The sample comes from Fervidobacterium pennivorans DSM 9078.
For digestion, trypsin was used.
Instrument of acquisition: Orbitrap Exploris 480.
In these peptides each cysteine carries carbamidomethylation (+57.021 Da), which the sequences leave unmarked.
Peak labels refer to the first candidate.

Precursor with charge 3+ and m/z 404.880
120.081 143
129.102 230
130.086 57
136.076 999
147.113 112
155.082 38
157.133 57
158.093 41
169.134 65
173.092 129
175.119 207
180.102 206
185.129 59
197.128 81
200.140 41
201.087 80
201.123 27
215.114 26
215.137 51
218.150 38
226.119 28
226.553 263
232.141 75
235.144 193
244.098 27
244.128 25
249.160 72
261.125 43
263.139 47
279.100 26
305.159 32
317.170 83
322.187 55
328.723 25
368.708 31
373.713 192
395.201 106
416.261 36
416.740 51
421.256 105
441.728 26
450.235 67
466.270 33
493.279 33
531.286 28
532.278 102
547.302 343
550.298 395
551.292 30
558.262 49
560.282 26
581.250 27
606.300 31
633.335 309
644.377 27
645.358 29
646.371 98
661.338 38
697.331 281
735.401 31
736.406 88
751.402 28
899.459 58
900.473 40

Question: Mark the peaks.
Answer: y1 = 147.113, y2 = 218.150, y4 = 493.279, y6 = 736.406, y6^2 = 368.708, y7 = 899.459, y7^2 = 450.235, b2 = 201.087, y1-H2O = 129.102, y1-NH3 = 130.086, y2-H2O = 200.140, y2-NH3 = 201.123, y7-NH3^2 = 441.728, a2 = 173.092, immonium F = 120.081, immonium Y = 136.076

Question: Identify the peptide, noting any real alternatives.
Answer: AEIYDKFQAK
Confidence: 99%